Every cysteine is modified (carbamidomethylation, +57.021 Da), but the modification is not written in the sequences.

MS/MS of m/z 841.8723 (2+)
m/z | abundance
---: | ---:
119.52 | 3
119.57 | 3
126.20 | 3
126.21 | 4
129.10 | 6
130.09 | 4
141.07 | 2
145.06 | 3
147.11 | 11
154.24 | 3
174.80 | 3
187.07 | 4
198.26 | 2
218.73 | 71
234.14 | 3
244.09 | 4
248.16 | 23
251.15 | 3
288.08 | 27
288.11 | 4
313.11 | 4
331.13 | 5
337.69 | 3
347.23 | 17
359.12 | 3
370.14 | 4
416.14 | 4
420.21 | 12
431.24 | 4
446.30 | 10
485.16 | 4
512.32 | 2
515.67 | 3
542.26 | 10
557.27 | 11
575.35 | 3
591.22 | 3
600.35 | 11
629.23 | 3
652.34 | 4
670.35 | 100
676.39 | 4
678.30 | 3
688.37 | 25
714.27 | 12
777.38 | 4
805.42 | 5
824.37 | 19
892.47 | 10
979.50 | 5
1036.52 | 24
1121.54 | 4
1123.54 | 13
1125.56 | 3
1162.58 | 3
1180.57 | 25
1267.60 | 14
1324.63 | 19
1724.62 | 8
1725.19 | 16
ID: GDDAGSGSGSSETEVVTK
Estimated probability: 99%
Modifications: none
Elemental formula: C65H107N19O33
Theoretical neutral mass: 1681.7279 Da
Backbone bonds with an ion: 15 of 17
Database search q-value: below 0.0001
Source protein: Peroxisomal membrane protein PEX14 (Pex14, Q9VPB8)
Location: 254-271
Stretches of unproven order: G1-D3
Peak labels: y1-H2O+ (129.10), y1-NH3+ (130.09), a2+ (145.06), y1+ (147.11), DAG internal (244.09), y2+ (248.16), b3+ (288.08), a4+ (331.13), y3+ (347.23), b4+ (359.12), b5+ (416.14), y4+ (446.30), b6-H2O+ (485.16), y5+ (575.35), b8-H2O+ (629.23), y6+ (676.39), y7+ (805.42), y8+ (892.47), y9+ (979.50), y10+ (1036.52), y11+ (1123.54), y12-H2O+ (1162.58), y12+ (1180.57), y13+ (1267.60), y14+ (1324.63)

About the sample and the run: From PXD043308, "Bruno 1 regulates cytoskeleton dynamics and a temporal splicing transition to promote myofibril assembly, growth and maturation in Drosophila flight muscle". The sample was obtained from Drosophila melanogaster. Digestion was done with trypsin. The spectra come from Q Exactive HF, and fragmentation was by HCD.